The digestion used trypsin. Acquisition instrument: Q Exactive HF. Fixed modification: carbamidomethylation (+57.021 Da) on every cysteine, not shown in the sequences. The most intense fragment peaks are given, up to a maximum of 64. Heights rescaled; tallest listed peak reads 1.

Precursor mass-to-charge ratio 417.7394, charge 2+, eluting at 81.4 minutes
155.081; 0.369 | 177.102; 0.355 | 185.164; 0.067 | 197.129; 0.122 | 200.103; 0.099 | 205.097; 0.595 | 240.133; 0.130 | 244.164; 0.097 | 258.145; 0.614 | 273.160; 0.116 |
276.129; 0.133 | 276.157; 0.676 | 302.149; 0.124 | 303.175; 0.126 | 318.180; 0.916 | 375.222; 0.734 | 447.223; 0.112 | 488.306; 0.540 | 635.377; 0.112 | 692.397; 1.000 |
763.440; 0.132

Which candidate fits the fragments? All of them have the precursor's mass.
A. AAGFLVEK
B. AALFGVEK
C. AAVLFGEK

Selected: A, AAGFLVEK. Tally of matched b and y ions: 7 for A, 4 for B and 3 for C.

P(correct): 99%
Peak labels: GF-CO internal (177.102); b(3) (200.103); GF internal (205.097); y(2)-H2O (258.145); y(2) (276.157); GFL internal (318.180); y(3) (375.222); y(4) (488.306); y(5) (635.377); y(6) (692.397); y(7) (763.440)